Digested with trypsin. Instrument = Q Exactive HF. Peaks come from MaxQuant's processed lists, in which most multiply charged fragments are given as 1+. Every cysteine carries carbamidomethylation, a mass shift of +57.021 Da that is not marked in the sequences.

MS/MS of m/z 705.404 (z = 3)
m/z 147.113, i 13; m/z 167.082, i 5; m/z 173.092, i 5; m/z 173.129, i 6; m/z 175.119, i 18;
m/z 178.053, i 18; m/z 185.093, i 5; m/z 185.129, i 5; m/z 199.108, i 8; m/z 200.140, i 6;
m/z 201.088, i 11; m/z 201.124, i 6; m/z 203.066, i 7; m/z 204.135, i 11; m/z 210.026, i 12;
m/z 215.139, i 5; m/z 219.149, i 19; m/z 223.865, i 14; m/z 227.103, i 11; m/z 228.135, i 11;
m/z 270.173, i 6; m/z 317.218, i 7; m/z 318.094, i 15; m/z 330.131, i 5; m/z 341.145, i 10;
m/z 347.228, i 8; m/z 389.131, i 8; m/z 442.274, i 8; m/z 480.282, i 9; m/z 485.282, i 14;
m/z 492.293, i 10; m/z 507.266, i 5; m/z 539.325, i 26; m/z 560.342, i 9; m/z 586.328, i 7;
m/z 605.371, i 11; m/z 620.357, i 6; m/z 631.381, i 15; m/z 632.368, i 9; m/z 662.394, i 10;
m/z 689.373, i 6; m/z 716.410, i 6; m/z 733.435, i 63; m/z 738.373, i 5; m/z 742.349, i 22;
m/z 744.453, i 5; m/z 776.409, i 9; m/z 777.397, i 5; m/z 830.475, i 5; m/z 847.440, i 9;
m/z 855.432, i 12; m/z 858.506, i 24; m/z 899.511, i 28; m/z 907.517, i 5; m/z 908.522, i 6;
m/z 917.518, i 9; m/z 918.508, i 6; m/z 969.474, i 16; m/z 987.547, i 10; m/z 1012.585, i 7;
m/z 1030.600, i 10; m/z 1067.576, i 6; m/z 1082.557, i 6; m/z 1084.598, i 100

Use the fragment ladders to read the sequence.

Precursor m/z 705.404, charge 3+, neutral mass 2113.190 Da.

y ladder (C-terminus first), start = water + proton (19.018):
y1 147.113: +128.095 = K
y3 347.228: +200.115 = a gap that could be L/I + S, or T + V
y5 560.342: +213.114 = a gap that could be G + R, or N + V
y6 631.381: +71.039 = A
y7 744.453: +113.072 = L/I
y8 858.506: +114.053 = N
y9 987.547: +129.041 = E
y10 1084.598: +97.051 = P
Final y -> MH+: 1029.60 = unidentified residues

b series, N-terminal end first, starting from the mass of a proton (1.007):
b? 492.293: +491.286 = unidentified residues
b? 605.371: +113.078 = L/I
b? 662.394: +57.023 = G
b? 733.435: +71.041 = A
b? 830.475: +97.040 = P
b? 917.518: +87.043 = S
b? 1030.600: +113.082 = L/I

So far the sequence reads (491.286 Da)LGAPSLPENLA(213.114 Da)(200.115 Da)K, with masses in place of the unread parts. L is written for L/I.

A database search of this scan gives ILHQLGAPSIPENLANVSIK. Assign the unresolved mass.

- ILHQ: calculated 491.286, observed 491.286
- NV: calculated 213.111, observed 213.114
- SI: calculated 200.116, observed 200.115
Total: 2113.190 Da calculated, 2113.190 Da from the precursor.

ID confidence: 0.99
Assigned peaks: 1084.598 -> y10, 733.435 -> b7, 899.511 -> b9-H2O, 858.506 -> y8, 631.381 -> y6, 147.113 -> y1, 227.103 -> int(PE), 605.371 -> b5, 228.135 -> int(NL), 987.547 -> y9, 662.394 -> b6, 341.145 -> int(PEN), 1030.600 -> b10, 492.293 -> b4, 917.518 -> b9, 560.342 -> y5, 199.108 -> int(PE-CO), 347.228 -> y3, 1012.585 -> b10-H2O, 173.129 -> int(SI-CO), 201.124 -> int(SI), 1067.576 -> y10-NH3, 716.410 -> b7-NH3, 200.140 -> int(NL-CO), 167.082 -> int(PS-H2O), 185.093 -> int(PS), 830.475 -> b8, 215.139 -> y4-NH3++, 744.453 -> y7, 185.129 -> int(LA)